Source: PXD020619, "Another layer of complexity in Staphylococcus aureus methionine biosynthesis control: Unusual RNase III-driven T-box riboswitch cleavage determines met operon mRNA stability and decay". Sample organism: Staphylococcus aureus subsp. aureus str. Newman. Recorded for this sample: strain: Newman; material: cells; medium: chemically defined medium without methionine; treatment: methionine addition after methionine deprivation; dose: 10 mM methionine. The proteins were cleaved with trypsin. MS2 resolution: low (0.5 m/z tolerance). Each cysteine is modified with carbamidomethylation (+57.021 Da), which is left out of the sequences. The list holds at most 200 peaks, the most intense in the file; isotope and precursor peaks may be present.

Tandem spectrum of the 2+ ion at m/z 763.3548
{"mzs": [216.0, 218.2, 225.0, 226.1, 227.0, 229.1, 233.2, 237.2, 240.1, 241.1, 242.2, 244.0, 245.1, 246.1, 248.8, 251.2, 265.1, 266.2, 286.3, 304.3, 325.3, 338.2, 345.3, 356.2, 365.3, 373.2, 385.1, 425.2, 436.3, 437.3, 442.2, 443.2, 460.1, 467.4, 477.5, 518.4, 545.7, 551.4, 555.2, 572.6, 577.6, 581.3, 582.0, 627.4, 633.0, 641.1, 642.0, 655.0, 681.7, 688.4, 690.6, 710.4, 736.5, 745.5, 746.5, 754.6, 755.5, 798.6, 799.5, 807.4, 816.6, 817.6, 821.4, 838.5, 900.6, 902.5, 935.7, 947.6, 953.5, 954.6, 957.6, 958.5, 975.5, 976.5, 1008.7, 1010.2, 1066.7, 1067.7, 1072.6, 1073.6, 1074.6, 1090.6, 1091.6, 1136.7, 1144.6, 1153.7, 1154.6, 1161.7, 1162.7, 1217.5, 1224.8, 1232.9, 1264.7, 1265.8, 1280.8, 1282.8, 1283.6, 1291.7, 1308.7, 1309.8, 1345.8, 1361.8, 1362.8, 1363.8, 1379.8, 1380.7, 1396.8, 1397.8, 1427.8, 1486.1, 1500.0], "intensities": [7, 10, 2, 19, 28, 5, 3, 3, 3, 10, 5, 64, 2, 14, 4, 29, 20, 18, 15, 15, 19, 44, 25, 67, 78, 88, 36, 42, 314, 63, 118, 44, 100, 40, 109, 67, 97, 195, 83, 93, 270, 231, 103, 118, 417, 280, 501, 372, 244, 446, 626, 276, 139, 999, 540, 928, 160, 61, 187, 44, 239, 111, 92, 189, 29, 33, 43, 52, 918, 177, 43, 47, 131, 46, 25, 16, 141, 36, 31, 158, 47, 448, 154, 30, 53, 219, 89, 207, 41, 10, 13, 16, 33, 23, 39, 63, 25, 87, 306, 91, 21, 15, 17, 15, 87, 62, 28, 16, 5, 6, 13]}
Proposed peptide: NEESIHQHDAFAK
Match probability: 0.99
Molecular formula: C65H96N20O23
Precursor error: -0.4 ppm
Explained intensity: 68%
Protein match: GTP cyclohydrolase FolE2 (folE2, A6QEL9)
Position in protein: 275-287
Protein's organism: Staphylococcus aureus
Order not shown by the fragments: N1-E2
Peak identities:
365.3 y3
436.3 y4
551.4 y5
688.4 y6
816.6 y7
953.5 y8
477.5 y8^2
1066.7 y9
1153.7 y10
577.6 y10^2
1282.8 y11
642.0 y11^2
373.2 b3
710.4 b6
838.5 b7
975.5 b8
1090.6 b9
1161.7 b10
1308.7 b11
655.0 b11^2
1379.8 b12
690.6 b12^2
798.6 y7-H2O
799.5 y7-NH3
935.7 y8-H2O
1136.7 y10-NH3
1264.7 y11-H2O
633.0 y11-H2O^2
227.0 b2-NH3
356.2 b3-NH3
442.2 b4-H2O
821.4 b7-NH3
957.6 b8-H2O
958.5 b8-NH3
1072.6 b9-H2O
1144.6 b10-NH3
1291.7 b11-NH3
345.3 a3
754.6 precursor-H2O^2
437.3 y4 isotope
817.6 y7 isotope
954.6 y8 isotope
976.5 b8 isotope
1067.7 y9 isotope
1091.6 b9 isotope
1154.6 y10 isotope
1162.7 b10 isotope
1265.8 y11-H2O isotope
1283.6 y11 isotope
1309.8 b11 isotope
1380.7 b12 isotope